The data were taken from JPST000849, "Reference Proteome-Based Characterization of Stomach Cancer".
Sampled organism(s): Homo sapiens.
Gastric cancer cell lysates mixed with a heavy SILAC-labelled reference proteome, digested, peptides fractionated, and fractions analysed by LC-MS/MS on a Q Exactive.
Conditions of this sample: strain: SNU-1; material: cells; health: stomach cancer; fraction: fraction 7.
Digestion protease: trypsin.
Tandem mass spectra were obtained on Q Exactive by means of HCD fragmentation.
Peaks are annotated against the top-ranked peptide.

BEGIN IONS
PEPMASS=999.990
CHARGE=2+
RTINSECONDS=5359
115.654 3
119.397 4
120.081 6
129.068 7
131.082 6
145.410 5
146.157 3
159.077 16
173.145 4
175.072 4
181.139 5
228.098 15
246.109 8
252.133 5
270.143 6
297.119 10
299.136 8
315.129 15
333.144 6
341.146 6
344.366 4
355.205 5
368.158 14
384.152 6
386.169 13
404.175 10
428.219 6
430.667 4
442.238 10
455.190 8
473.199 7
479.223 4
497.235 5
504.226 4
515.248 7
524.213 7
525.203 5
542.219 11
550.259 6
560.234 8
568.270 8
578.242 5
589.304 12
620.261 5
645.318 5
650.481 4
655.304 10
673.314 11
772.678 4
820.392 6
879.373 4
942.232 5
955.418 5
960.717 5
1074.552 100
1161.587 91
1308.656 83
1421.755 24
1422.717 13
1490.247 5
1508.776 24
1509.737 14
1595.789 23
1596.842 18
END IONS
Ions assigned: immonium F at 120.081 | a2 at 131.082 | b2 at 159.077 | internal SS at 175.072 | y1 at 181.139 | b3-H2O at 228.098 | b3 at 246.109 | b4-H2O at 315.129 | b4 at 333.144 | y3 at 355.205 | b5-H2O at 386.169 | b5 at 404.175 | y4 at 442.238 | b6-H2O at 473.199 | b7-H2O at 560.234 | b7 at 578.242 | y5 at 589.304 | b8-H2O at 673.314 | b9-H2O at 820.392 | y10 at 1074.552 | y11 at 1161.587 | y12 at 1308.656 | y13 at 1421.755 | y14 at 1508.776 | y15 at 1595.789
Putative peptide: SASSASSLFSPSSTLFSSSR(+6) (0.99)
Modified residues: a heavy SILAC label on R20; Elemental formula: C78[13C]6H133N23O33; Cleavages seen: 13 of 19; Precursor neutral mass: 1997.965 Da